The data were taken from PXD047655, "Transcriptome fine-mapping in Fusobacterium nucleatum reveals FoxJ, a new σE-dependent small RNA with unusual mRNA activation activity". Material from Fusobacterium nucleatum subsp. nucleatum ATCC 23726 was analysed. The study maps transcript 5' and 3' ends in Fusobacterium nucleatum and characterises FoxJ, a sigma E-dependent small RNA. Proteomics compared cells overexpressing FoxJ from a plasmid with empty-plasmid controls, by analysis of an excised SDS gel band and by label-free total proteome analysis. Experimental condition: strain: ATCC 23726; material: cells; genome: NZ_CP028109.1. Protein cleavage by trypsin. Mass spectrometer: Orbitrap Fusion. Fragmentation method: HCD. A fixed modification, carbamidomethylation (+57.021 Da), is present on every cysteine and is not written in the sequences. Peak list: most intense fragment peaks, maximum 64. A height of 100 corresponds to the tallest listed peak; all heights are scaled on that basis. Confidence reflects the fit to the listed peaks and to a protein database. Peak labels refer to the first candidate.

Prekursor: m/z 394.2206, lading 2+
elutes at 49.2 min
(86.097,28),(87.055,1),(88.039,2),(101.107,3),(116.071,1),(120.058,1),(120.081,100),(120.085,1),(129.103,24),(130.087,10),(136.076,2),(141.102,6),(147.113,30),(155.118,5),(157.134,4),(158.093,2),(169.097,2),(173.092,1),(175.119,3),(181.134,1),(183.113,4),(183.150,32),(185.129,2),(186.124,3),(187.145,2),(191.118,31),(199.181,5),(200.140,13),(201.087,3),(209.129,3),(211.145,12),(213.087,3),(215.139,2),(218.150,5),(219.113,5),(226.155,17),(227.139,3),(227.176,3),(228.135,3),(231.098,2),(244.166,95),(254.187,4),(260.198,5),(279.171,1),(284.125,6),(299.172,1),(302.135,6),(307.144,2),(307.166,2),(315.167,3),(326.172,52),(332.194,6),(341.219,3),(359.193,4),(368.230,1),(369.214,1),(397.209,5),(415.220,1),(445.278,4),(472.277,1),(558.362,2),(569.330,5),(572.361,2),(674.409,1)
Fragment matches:
147.113 y1 +K
244.166 y2 +P
359.193 y3 +D
472.277 y4 +I
569.330 y5 +P
219.113 b2 +FA
129.103 y1-H2O
130.087 y1-NH3
226.155 y2-H2O
227.139 y2-NH3
191.118 a2
141.102 AP-CO internal
169.097 AP internal
183.150 PI-CO internal
211.145 PI internal
213.087 DP internal
326.172 PID internal
397.209 APID internal
86.097 immonium L/I
88.039 immonium D
101.107 immonium K
120.081 immonium F
Proposed sequence: FAPIDPK
Confidence: 99%
Modified residues: none | Chemical formula: C38H58N8O10 | Precursor error: -1.2 ppm | Protein: Fusobacterium outer membrane protein family (HMPREF0397_1154, D5RD69) | Residues: 80-86 | Observed mass: 786.427 Da | Order not fixed by the main ion series: F1-A2
Apparently also in the isolation window: NLLLNAK, charge 2, m/z 393.25; its peaks: y2 218.150, b2 228.135, y3 332.194, b3 341.219, y4 445.278, y5 558.362